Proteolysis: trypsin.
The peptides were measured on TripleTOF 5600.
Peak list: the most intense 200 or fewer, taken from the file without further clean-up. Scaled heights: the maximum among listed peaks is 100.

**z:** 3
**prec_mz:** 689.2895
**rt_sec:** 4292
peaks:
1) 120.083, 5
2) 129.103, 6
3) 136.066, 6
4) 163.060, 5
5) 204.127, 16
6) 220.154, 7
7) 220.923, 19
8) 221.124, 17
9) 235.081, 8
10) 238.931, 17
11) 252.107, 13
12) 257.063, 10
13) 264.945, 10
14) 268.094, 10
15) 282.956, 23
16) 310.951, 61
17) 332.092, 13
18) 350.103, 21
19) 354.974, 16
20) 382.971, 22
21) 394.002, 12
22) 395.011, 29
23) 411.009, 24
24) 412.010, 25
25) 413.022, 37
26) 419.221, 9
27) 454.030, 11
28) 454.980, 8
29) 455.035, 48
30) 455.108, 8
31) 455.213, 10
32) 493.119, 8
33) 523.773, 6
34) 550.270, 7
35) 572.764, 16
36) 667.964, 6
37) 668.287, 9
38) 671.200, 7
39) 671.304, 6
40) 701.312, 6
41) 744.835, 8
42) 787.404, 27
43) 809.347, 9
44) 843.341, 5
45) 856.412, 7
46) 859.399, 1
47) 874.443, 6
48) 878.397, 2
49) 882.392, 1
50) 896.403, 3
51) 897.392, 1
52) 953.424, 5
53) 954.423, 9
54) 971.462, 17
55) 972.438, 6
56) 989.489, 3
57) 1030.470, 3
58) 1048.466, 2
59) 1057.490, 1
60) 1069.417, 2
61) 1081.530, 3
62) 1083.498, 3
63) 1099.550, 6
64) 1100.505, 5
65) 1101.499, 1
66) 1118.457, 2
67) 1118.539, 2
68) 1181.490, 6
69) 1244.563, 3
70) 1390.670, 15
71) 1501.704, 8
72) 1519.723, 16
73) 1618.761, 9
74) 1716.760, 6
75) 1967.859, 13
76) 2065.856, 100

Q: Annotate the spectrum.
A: y4 (419.22); y7 (787.40); y9 (1069.42); y12++ (701.31); y13++ (744.84); y14++ (809.35); y15 (1716.76); b3 (350.10); y1-H2O (129.10); y8-H3PO4 (856.41); y9-H3PO4 (971.46); y10-H3PO4 (1099.55); y10-H3PO4++ (550.27); y13-H3PO4 (1390.67); y14-H3PO4 (1519.72); y15-H3PO4 (1618.76); b3-H2O (332.09); b11-H3PO4 (1181.49); parent (2065.86); immonium F (120.08)

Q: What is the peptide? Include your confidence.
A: DSM(ox)VESGFKDS(ph)PRDSQGK [0.98]

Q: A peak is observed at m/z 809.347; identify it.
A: m/z 809.347 is due to y14++, that is, the last 14 residues (ESGFKDSPRDSQGK), charge 2+.